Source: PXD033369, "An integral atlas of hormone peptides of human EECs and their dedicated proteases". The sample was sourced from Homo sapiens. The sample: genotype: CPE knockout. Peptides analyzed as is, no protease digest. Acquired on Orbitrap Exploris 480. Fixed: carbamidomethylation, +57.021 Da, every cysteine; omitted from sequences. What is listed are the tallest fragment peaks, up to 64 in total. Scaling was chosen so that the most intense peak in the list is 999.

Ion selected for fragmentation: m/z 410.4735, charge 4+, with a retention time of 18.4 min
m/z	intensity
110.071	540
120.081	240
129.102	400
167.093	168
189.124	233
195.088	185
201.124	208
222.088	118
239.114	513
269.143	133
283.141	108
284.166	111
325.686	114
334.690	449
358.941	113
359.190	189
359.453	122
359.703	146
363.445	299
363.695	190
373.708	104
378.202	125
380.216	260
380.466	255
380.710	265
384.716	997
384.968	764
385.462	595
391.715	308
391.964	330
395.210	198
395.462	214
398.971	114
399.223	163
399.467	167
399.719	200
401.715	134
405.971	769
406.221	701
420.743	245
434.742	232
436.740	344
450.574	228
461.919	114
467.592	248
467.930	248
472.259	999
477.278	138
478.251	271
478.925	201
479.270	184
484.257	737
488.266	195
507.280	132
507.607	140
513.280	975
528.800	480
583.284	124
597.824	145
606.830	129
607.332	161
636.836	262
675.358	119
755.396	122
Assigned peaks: y2 at 189.124, y7^2 at 436.740, y8^2 at 472.259, y9^2 at 528.800, y11^2 at 636.836, y12^3 at 467.592, y13^3 at 513.280, b2 at 239.114, b5 at 583.284, b12^3 at 484.257, b5-H2O^2 at 283.141, prec-H2O^4 at 405.971, prec-NH3^4 at 406.221, immonium H at 110.071, immonium F at 120.081, y12^3+i at 467.930
Ranking:
1. THKSEIAHRFKDLG: firm
Modifications: none | Formula: C72H115N23O21 | Intensity explained: 41% | From protein: Albumin (ALB, P02769) | Protein positions: 26-39 | Precursor neutral mass: 1637.865 Da | Order taken from the database: S4-E5, H8-D12, L13-G14